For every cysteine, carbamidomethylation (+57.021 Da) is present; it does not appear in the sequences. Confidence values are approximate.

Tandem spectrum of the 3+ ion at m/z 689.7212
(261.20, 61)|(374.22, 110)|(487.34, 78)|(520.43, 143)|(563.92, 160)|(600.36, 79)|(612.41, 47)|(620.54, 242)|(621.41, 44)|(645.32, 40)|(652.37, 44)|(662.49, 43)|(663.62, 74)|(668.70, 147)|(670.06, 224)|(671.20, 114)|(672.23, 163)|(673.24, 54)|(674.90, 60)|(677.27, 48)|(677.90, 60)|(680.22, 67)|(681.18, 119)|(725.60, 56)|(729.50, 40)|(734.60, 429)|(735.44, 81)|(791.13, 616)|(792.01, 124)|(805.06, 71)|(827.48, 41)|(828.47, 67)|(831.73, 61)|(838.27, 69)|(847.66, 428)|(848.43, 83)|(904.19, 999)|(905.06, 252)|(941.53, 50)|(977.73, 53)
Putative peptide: GQMTTTRNPRPTKLLQPK
Conf.: probable
Formula: C88H155N29O26S; Calculated monoisotopic mass: 2066.1419 Da; Precursor error: -0.1 ppm; Explained intensity: 7%; Bond coverage: 2 of 17; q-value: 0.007; Stretches of unproven order: G1-Q2, M3-P11, T12-K18
Fragment annotation:
(261.20, 61) "?"|(374.22, 110) "?"|(487.34, 78) "?"|(520.43, 143) "?"|(563.92, 160) "?"|(600.36, 79) "?"|(612.41, 47) "?"|(620.54, 242) "b11^2+ or b6"|(621.41, 44) "?"|(645.32, 40) "?"|(652.37, 44) "?"|(662.49, 43) "b12-H2O^2+"|(663.62, 74) "?"|(668.70, 147) "?"|(670.06, 224) "?"|(671.20, 114) "?"|(672.23, 163) "?"|(673.24, 54) "?"|(674.90, 60) "?"|(677.27, 48) "?"|(677.90, 60) "?"|(680.22, 67) "?"|(681.18, 119) "?"|(725.60, 56) "?"|(729.50, 40) "?"|(734.60, 429) "?"|(735.44, 81) "?"|(791.13, 616) "?"|(792.01, 124) "?"|(805.06, 71) "?"|(827.48, 41) "y7"|(828.47, 67) "?"|(831.73, 61) "?"|(838.27, 69) "?"|(847.66, 428) "?"|(848.43, 83) "?"|(904.19, 999) "?"|(905.06, 252) "?"|(941.53, 50) "y16^2+"|(977.73, 53) "?"

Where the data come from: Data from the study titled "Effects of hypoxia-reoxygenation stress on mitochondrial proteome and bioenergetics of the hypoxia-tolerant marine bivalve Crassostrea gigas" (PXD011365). The sample was prepared from Magallana gigas. Recorded for this sample: material: gill mitochondria; extract: phosphoprotein-enriched mitochondrial proteins. The proteins had been digested by trypsin. Fragment tolerance: 0.5 m/z.